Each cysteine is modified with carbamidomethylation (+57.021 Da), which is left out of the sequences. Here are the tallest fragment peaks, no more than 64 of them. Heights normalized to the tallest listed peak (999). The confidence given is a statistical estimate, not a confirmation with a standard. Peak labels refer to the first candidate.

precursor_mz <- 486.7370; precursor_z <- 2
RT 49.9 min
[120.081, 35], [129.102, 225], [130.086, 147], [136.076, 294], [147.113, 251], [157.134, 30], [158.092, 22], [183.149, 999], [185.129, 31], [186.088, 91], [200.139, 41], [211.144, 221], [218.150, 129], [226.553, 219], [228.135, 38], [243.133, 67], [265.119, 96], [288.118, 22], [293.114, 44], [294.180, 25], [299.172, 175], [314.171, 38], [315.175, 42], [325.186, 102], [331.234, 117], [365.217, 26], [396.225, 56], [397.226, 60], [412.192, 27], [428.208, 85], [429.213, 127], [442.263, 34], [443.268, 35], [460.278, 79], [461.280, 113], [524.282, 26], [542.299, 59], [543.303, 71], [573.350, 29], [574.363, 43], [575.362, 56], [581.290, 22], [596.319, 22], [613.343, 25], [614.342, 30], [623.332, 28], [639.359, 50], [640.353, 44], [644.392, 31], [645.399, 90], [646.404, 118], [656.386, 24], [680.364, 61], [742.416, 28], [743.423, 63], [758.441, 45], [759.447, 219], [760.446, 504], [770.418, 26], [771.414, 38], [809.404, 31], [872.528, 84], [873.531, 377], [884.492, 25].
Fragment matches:
147.113	y_1
294.180	y_2
365.217	y_3
581.290	y_5
680.364	y_6
809.404	y_7
293.114	b_2
129.102	y_1-H2O
130.086	y_1-NH3
265.119	a_2
120.081	immonium F
136.076	immonium Y
Assignment: YEVTDAFK (0.85)
PTMs: none; Formula: C45H65N9O15; Monoisotopic mass: 971.4600 Da; Error: -0.6 ppm; Bonds covered: 6 of 7; Protein match: Membrane protease subunit, stomatin/prohibitin (Ferpe_0943, H9UC10); Taxon: Fervidobacterium pennivorans; Measured neutral mass: 971.459 Da; Termini: one end was not made by the enzyme; Order not shown by the fragments: T4-D5

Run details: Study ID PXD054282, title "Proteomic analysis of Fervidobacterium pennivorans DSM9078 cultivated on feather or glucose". The sample is from Fervidobacterium pennivorans DSM 9078. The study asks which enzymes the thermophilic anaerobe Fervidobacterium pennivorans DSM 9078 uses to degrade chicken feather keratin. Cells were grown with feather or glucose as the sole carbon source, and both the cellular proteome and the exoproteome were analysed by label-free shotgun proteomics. Conditions of this sample: strain: DSM 9078; genome: CP003260. Peptides were produced with trypsin as the protease. The spectra were recorded on Orbitrap Exploris 480.